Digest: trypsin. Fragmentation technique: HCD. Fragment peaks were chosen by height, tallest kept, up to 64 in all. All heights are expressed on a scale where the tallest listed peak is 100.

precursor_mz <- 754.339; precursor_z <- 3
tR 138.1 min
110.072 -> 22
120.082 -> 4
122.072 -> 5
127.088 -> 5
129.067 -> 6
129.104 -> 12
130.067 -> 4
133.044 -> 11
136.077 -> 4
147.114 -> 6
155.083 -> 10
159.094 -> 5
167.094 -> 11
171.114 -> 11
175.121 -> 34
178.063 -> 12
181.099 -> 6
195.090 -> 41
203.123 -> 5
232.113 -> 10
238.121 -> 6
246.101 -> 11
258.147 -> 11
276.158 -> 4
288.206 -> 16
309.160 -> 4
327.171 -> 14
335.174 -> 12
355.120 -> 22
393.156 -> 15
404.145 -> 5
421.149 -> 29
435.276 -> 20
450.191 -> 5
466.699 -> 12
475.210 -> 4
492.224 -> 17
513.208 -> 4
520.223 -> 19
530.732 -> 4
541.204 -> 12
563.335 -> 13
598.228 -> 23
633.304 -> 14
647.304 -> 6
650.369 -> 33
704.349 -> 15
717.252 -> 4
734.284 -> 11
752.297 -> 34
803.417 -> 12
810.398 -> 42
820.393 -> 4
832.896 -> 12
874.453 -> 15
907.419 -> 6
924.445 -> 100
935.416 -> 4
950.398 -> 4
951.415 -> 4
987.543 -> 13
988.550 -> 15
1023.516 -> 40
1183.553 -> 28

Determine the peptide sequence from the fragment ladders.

Precursor: m/z 754.339; charge: 3+; neutral mass: 2259.995 Da.

y series (read from the C-terminus; start 19.018, water plus a proton):
y1 175.121: +156.103 = R
y2 288.206: +113.085 = L/I
y3 435.276: +147.070 = F
y4 563.335: +128.059 = Q
y5 650.369: +87.034 = S
y6 810.398: +160.029 = C(+57.02)
y7 924.445: +114.047 = N
y8 1023.516: +99.071 = V
y9 1183.553: +160.037 = C(+57.02)
From the last y ion to the whole peptide (MH+): 1077.45 = unidentified residues

With a proton (1.007) as the starting point, the b ladder from the N-terminus reads:
b2 195.090: +194.083 = a gap, perhaps G + H
b3 355.120: +160.030 = C(+57.02)
b4 541.204: +186.084 = W
b5 598.228: +57.024 = G
b7 752.297: +154.069 = a gap, perhaps G + P
b9 950.398: +198.101 = a gap, perhaps P + T

b 950.398 plus y 1183.553 differs from the neutral mass plus two protons by 128.06 = Q

Combined: [194.083 Da]C[+57.0215]WG[154.069 Da][198.101 Da]QC[+57.0215]VNC[+57.0215]SQFLR. These steps give only the mass of each gap. I and L are not distinguished.

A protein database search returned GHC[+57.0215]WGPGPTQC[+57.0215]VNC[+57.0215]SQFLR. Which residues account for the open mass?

GH accounts for the 194.083 gap (calc. 194.080).
PG accounts for the 154.069 gap (calc. 154.074).
PT accounts for the 198.101 gap (calc. 198.100).
Whole peptide: calculated 2259.972 Da, measured 2259.995.

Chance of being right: 0.99
Marked peaks:
110.07 → immonium H
120.08 → immonium F
127.09 → int GP-CO
133.04 → immonium C(cam)
155.08 → int GP
159.09 → immonium W
167.09 → a2
175.12 → y1
178.06 → b3++
195.09 → b2
288.21 → y2
309.16 → int GPGP
327.17 → int PTQ
355.12 → b3
404.15 → int C[+57.0215]WG
435.28 → y3
466.70 → b9-H2O++
513.21 → a4
530.73 → b10-H2O++
541.20 → b4
563.34 → y4
598.23 → b5
647.30 → y10-H2O++
650.37 → y5
734.28 → b7-H2O
752.30 → b7
810.40 → y6
907.42 → y7-NH3
924.45 → y7
950.40 → b9
1023.52 → y8
1183.55 → y9